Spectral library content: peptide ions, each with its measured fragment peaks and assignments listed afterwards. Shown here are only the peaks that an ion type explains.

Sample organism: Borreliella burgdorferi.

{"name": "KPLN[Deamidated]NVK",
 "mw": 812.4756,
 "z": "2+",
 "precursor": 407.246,
 "mz_values": [72.08, 84.08, 86.10, 87.06, 101.11, 129.10, 130.09, 147.11, 183.15, 211.14, 226.16, 230.08, 246.18, 326.17, 329.15, 343.16, 343.20, 360.22, 398.73, 440.21, 454.27, 458.23, 475.25, 539.28, 551.28, 568.31, 588.34, 650.35, 667.38, 668.37, 685.39],
 "intensity_values": [7, 100, 7, 2, 5, 31, 11, 14, 6, 4, 2, 4, 3, 7, 2, 4, 14, 9, 4, 17, 2, 2, 12, 12, 5, 3, 14, 2, 4, 3, 46],
 "ann": ["Imm-V", "Imm-K-NH3", "Imm-L/I", "Imm-N", "a1", "y1-H2O", "y1-NH3", "y1", "internal-PL-CO", "internal-PL", "b2", "internal-N[Deamidated]N", "y2", "internal-PLN[Deamidated]", "internal-N[Deamidated]NV", "internal-LN[Deamidated]N", "y6^2", "y3", "precursor-NH3^2", "internal-PLN[Deamidated]N", "b4", "y4-NH3", "y4", "internal-PLN[Deamidated]NV", "b5-NH3", "b5", "y5", "b6-NH3", "b6", "y6-NH3", "y6"]}
ID confidence: 99%

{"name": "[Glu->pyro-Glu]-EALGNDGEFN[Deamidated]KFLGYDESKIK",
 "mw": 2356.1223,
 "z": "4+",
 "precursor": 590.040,
 "mz_values": [120.08, 129.10, 130.09, 136.08, 147.11, 155.08, 172.07, 183.08, 216.13, 230.08, 260.20, 268.17, 287.10, 296.16, 391.20, 470.24, 475.33, 538.27, 604.37, 664.37, 719.40, 721.88, 749.37, 795.42, 882.46, 888.45, 939.48, 945.96, 1052.57, 1199.63],
 "intensity_values": [44, 47, 8, 43, 15, 16, 14, 8, 13, 7, 12, 12, 8, 21, 10, 11, 20, 7, 25, 8, 52, 11, 9, 23, 22, 23, 100, 20, 30, 21],
 "ann": ["Imm-F", "y1-H2O", "y1-NH3", "Imm-Y", "y1", "a2", "internal-GN", "b2", "internal-SK", "internal-ND", "y2", "a3", "internal-GND", "b3", "internal-FN[Deamidated]K", "y8^2", "y4", "internal-FN[Deamidated]KF", "y5", "y11^2", "y6", "y12^2", "y20^3", "y13^2", "y7", "y15^2", "y8", "y16^2", "y9", "y10"]}
ID confidence: 99%